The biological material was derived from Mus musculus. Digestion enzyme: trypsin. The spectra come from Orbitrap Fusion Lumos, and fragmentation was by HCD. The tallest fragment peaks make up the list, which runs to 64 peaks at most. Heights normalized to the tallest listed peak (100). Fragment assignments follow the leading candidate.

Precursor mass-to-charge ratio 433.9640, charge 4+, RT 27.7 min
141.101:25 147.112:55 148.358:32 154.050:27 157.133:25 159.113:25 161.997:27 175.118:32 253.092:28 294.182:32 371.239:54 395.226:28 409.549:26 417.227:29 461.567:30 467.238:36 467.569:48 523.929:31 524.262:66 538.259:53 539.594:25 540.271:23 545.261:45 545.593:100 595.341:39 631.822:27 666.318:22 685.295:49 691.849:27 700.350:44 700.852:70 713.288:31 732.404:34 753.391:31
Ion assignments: y1 at 147.112; a2 at 159.113; y2 at 294.182; y3 at 395.226; y7^2 at 417.227; y12^3 at 467.238; y12^3 iso1 at 467.569; y14^3 at 545.261; y5 at 595.341; y11^2 at 631.822; y12-17^2 at 691.849; y12^2 at 700.350; y12^2 iso1 at 700.852; y6 at 732.404
Rank 1: VSM[Oxidation]HDEGKTHSITFK
Probability: 99%
Mods: oxidation on M3 | Chemical formula: C74H117N21O25S | Calculated mass: 1731.8250 Da | Intensity explained: 42% | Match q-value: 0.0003 | Organism: Mus musculus | Precursor neutral mass: 1731.827 Da